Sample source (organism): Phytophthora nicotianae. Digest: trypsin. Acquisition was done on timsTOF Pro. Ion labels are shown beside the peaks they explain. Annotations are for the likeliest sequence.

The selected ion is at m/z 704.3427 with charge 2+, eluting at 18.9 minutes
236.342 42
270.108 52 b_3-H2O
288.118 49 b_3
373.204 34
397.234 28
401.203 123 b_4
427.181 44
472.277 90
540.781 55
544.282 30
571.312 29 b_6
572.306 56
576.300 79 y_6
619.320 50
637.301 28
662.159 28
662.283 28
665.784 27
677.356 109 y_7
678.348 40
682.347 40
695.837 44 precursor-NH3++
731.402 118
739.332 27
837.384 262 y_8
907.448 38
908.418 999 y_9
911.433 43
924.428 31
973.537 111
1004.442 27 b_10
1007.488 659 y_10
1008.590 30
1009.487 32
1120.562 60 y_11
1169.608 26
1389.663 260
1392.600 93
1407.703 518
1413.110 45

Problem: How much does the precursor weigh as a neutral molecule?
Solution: 1406.671 Da [(m/z − 1.00728) × 2].

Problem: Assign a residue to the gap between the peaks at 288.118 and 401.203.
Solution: That is a gap of 113.085, so it matches leucine or isoleucine (L/I) (residue mass 113.084).

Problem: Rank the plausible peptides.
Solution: DTALVAC[Carbamidomethyl]TDGVGTK
Reliability: firm

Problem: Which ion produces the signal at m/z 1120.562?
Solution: m/z 1120.562: y_11, the last 11 residues (LVACTDGVGTK), charge 1+.

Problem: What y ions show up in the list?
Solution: y6, y7, y8, y9, y10 and y11.

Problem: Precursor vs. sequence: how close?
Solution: The calculated value is m/z 704.3428, and the resulting error is -0.2 ppm.

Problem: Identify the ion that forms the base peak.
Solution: The peak at m/z 908.418 is assigned to y_9, which represents the last 9 residues (ACTDGVGTK), charge 1+.